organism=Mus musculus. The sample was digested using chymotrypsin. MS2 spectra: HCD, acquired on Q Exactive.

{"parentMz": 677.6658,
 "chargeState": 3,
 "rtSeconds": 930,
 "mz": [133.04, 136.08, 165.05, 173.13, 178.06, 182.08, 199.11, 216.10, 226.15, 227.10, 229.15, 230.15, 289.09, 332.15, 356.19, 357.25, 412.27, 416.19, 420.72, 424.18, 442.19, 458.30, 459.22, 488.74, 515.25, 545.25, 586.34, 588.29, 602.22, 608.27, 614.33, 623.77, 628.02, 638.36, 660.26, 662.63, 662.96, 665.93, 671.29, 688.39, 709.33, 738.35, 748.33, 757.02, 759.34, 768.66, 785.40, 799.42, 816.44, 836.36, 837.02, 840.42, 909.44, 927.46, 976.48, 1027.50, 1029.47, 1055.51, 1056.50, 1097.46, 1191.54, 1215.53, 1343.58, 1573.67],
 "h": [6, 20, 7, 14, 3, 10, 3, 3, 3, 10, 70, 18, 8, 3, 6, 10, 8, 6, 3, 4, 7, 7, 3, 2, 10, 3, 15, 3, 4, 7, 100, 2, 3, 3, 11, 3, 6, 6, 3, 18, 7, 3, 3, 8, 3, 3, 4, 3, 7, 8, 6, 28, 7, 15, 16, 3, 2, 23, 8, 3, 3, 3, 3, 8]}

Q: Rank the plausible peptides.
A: SDGRVVPESQC[Carbamidomethyl]QTETKPL, 0.99

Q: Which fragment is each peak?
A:
229.15  y2 +PL
357.25  y3 +K
458.30  y4 +T
688.39  y6 +TE
816.44  y7 +Q
976.48  y8 +C[Carbamidomethyl]
488.74  y8^2
709.33  y12^2
416.19  b4
515.25  b5 +V
614.33  b6 +V
356.19  b7^2 +P
840.42  b8 +E
420.72  b8^2
927.46  b9 +S
1055.51  b10 +Q
1215.53  b11 +C[Carbamidomethyl]
608.27  b11^2
1343.58  b12 +Q
1573.67  b14 +TE
799.42  y7-17
909.44  b9-18
199.11  int PE-28
216.10  int SQ
226.15  int KP
227.10  int PE
230.15  int TK
289.09  int QC[Carbamidomethyl]
332.15  int TET
412.27  int GRVV
442.19  int PESQ
602.22  int PESQC[Carbamidomethyl]
133.04  immonium C(cam)